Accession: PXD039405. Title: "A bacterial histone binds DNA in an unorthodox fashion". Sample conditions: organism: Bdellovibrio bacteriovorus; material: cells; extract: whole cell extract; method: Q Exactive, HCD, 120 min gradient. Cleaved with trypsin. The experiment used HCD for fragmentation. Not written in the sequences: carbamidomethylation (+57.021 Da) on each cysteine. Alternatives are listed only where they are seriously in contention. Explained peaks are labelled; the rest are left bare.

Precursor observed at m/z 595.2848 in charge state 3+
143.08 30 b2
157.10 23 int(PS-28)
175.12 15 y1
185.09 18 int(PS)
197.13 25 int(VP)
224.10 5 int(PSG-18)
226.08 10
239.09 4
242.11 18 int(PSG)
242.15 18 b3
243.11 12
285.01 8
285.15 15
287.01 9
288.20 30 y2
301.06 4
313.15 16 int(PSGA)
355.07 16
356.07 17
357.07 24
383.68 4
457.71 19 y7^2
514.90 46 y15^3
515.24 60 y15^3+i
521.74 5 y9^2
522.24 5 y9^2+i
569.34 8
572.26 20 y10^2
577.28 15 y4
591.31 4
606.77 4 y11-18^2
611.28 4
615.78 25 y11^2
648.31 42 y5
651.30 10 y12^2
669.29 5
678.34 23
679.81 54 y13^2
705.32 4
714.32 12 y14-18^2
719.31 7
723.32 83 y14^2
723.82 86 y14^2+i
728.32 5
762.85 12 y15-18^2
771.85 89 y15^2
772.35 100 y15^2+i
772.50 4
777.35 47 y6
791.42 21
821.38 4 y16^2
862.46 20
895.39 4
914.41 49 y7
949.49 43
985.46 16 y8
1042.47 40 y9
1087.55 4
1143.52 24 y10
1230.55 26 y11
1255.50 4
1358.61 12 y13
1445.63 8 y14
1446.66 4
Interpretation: AAVPSGASTGAHEACELR
Posterior probability: 99%
Other possibilities: none close
Mods: only the fixed ones
Elemental formula: C72H118N24O27S
Theoretical neutral mass: 1782.8319 Da
Precursor error: +0.4 ppm
Bonds covered: 15 of 17
Protein match: Enolase (eno, Q6MPQ2)
Position in protein: 35-52
Protein's organism: Bdellovibrio bacteriovorus
Measured neutral mass: 1782.833 Da